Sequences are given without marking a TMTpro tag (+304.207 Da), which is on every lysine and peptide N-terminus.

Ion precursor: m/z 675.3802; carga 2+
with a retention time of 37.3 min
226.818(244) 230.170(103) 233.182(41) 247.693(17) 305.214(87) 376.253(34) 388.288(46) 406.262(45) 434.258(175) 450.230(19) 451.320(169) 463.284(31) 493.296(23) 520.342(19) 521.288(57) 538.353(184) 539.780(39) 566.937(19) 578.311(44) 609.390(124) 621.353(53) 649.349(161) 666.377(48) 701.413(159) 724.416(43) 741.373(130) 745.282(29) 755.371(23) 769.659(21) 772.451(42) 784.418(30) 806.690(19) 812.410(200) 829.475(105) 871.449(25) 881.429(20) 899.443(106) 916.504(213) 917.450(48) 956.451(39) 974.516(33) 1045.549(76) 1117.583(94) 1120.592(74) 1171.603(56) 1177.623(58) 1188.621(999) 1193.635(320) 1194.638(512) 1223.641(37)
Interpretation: ESGAYSK - 0.99
Modifications: only the fixed ones
Monoisotopic mass: 1348.7484 Da
Precursor error: -1.9 ppm
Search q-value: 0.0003
From protein: Ubiquinone/menaquinone biosynthesis C-methyltransferase UbiE (ubiE, Q6MHQ3)
Fragment matches:
m/z 916.504: y6
m/z 812.410: b5
m/z 538.353: y2
m/z 434.258: b1
m/z 451.320: y1
m/z 649.349: b4
m/z 701.413: y3
m/z 899.443: b6
m/z 829.475: y5
m/z 305.214: tag ion
m/z 521.288: b2
m/z 621.353: a4
m/z 666.377: precursor-18^2
m/z 406.262: a1
m/z 578.311: b3
m/z 772.451: y4
m/z 784.418: a5
m/z 871.449: a6
m/z 493.296: a2
m/z 881.429: b6-18
m/z 520.342: y2-18

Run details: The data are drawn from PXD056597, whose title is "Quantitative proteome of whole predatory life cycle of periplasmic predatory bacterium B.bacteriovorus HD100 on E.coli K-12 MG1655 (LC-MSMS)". Sample origin: Bdellovibrio bacteriovorus HD100. The proteins had been digested by trypsin. Spectrometer: Orbitrap Fusion Lumos.